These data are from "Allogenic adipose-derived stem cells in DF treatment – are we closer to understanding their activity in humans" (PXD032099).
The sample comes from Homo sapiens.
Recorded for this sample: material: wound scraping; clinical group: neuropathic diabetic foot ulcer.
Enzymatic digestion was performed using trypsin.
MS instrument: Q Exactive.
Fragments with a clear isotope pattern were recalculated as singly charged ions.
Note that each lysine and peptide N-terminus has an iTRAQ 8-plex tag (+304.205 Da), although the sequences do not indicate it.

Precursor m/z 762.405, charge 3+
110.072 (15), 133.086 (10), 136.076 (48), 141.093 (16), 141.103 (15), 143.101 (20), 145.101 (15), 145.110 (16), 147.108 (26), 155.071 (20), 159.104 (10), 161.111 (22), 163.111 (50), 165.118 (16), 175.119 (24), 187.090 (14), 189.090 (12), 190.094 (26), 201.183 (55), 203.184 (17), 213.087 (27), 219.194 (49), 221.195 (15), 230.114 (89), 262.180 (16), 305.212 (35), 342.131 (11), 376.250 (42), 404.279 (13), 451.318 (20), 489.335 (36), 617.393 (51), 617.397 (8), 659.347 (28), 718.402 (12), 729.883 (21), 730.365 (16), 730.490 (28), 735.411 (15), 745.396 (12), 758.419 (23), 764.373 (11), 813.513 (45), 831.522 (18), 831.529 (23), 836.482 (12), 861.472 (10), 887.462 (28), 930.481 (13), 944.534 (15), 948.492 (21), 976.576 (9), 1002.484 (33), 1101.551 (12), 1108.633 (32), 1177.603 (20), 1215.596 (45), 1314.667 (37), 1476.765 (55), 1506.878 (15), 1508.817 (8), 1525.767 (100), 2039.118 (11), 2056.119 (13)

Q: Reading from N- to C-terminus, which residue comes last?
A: Asparagine, symbol N.

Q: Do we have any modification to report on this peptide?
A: None.

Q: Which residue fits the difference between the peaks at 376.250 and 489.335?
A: A residue mass of 113.084, that of leucine or isoleucine (L/I), matches the observed gap of 113.085.

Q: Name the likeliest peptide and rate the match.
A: AIQLTYNPDESSKPN
Estimated confidence: 0.99
Not ruled out: -

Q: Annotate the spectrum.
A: 230.114 y2, 617.393 b3, 136.076 imm(Y), 813.513 b5-H2O, 376.250 b1, 489.335 b2, 305.212 intact tag, 1108.633 b7, 213.087 y2-NH3, 948.492 y6-NH3, 1177.603 y8, 831.522 b5, 2056.119 b13, 836.482 y5, 342.131 int PDE, 976.576 b6-H2O

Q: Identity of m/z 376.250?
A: Assignment for m/z 376.250: b1, i.e. the first residue (A), charge 1+.

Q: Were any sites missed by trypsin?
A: Zero missed sites.

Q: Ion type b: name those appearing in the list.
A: b1, b2, b3, b5, b7 and b13.

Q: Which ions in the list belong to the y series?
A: y2, y5 and y8.